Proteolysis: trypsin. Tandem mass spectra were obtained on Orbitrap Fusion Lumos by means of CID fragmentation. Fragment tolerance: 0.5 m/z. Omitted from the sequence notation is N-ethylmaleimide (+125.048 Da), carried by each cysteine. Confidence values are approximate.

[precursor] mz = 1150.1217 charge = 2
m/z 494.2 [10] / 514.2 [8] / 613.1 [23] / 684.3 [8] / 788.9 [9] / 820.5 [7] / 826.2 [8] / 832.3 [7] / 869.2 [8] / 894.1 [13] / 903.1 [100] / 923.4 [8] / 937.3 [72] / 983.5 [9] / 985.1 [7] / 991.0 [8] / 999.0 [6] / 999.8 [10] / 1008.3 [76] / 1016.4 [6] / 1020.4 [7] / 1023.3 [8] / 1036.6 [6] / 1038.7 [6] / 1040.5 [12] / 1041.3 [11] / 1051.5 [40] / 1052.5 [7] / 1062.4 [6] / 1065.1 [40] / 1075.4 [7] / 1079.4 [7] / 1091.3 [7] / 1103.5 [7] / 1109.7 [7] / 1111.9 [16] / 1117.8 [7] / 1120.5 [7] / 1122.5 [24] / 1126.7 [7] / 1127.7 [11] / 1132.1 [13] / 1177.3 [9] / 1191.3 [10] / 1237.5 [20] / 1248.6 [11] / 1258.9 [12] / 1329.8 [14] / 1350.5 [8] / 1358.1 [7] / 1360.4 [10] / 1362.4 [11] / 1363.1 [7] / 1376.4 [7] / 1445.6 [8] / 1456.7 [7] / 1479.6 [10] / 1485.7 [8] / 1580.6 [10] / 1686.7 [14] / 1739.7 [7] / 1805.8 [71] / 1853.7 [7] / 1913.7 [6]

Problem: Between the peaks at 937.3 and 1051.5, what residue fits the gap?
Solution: For a gap of 114.2, the match is asparagine (N), with residue mass 114.0.

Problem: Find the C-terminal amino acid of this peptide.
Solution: R (arginine).

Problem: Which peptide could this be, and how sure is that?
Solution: {"VALPIPQTEIDANPNIVQNPR": "almost certain"}

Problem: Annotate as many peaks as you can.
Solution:
* 514.2 = y4
* 613.1 = y5
* 937.3 = y8
* 1051.5 = y9
* 1122.5 = y10
* 1237.5 = y11
* 1350.5 = y12
* 1479.6 = y13
* 1580.6 = y14
* 1805.8 = y16
* 903.1 = y16^2
* 1008.3 = y18^2
* 1065.1 = y19^2
* 494.2 = b5
* 820.5 = b8
* 1062.4 = b10
* 1248.6 = b12
* 1686.7 = b16
* 1052.5 = y9 isotope

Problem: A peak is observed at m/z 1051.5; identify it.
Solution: m/z 1051.5 represents y9, namely the last 9 residues (NPNIVQNPR), charge 1+.

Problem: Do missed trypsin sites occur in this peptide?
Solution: Zero.